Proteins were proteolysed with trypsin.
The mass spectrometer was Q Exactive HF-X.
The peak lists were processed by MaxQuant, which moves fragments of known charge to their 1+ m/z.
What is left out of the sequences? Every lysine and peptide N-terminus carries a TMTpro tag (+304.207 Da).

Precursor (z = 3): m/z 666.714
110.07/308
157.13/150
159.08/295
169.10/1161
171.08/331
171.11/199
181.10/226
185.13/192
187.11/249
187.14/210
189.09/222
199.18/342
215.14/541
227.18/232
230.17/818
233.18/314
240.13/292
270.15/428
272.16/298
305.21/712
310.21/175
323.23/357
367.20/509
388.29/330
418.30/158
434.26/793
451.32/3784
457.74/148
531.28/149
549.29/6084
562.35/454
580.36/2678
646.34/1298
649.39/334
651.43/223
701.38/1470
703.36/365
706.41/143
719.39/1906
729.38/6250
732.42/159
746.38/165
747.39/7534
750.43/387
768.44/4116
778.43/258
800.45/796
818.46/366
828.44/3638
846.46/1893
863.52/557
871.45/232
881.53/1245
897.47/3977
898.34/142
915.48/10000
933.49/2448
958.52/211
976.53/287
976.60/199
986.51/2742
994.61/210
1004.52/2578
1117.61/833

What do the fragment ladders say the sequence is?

Neutral precursor mass: 1997.120 Da, from m/z 666.714 at charge 3+.

y series read C-terminus first; origin at water plus a proton (19.018):
y1 451.32: +432.30 = K(+304.21)
y2 580.36: +129.04 = E
y4 768.44: +188.08 = possibly G + M, or S + T (order not shown)
y5 881.53: +113.09 = L/I
y6 994.61: +113.08 = L/I
From the last y ion to the whole peptide (MH+): 1003.52 = a stretch that the mass alone does not identify

The b series is read from the N-terminus and starts from a proton (1.007):
b1 434.26: +433.25 = E with the terminal +304.21
b2 549.29: +115.03 = D
b3 646.34: +97.05 = P
b4 747.39: +101.05 = T
b5 846.46: +99.07 = V
b6 933.49: +87.03 = S
b7 1004.52: +71.03 = A
b8 1117.61: +113.09 = L/I

From these steps alone: EDPTVSALL[188.08]EK. L = Leu or Ile.

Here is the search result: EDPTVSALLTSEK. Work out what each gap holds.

TS weighs 188.080, for the gap of 188.08.
Peptide mass: 1997.118 Da (calculated).

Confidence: high
Assignments: y1 at 451.32; y2 at 580.36; y4 at 768.44; y5 at 881.53; y6 at 994.61; b1 at 434.26; b2 at 549.29; b3 at 646.34; b4 at 747.39; b5 at 846.46; b6 at 933.49; b7 at 1004.52; b8 at 1117.61; y2-H2O at 562.35; y3-H2O at 649.39; y4-H2O at 750.43; y5-H2O at 863.52; y6-H2O at 976.60; b2-H2O at 531.28; b4-H2O at 729.38; b5-H2O at 828.44; b6-H2O at 915.48; b7-H2O at 986.51; a4 at 719.39; a5 at 818.46; a7 at 976.53; int. AL-CO at 157.13; int. SA at 159.08; int. VS-H2O at 169.10; int. TS-H2O at 171.08; int. AL at 185.13; int. VS at 187.11; int. LT-CO at 187.14; int. TS at 189.09; int. LL-CO at 199.18; int. LT at 215.14; int. LL at 227.18; int. SAL at 272.16; whole tag at 305.21